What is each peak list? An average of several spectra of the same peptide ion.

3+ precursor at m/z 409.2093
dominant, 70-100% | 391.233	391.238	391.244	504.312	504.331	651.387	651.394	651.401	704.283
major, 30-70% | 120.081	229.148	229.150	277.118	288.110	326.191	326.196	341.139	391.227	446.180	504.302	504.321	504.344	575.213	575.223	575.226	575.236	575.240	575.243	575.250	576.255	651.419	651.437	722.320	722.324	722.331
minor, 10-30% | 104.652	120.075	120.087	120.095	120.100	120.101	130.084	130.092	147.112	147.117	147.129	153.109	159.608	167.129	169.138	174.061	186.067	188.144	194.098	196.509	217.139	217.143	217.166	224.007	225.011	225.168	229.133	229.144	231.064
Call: KDDSEFLMLK
Match confidence: almost certain
Elemental formula: C54H88N12O18S | Calculated monoisotopic mass: 1224.6060 Da | Share of listed intensity explained: 26% | Bonds covered: 5 of 9 | Order not shown by the fragments: K1-S4, M8-L9
Matched peaks: 147.112 = y1+ | 391.238 = y3+ | 504.321 = y4+ | 651.387 = y5+ | 326.196 = y5++ | 446.180 = b4+ | 575.226 = b5+ | 288.110 = b5++ | 722.320 = b6+ | 130.084 = y1-NH3+ | 341.139 = b3-H2O+ | 704.283 = b6-H2O+ | 120.081 = F immonium

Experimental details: The specimen is from Zea mays. The data were collected using CID fragmentation.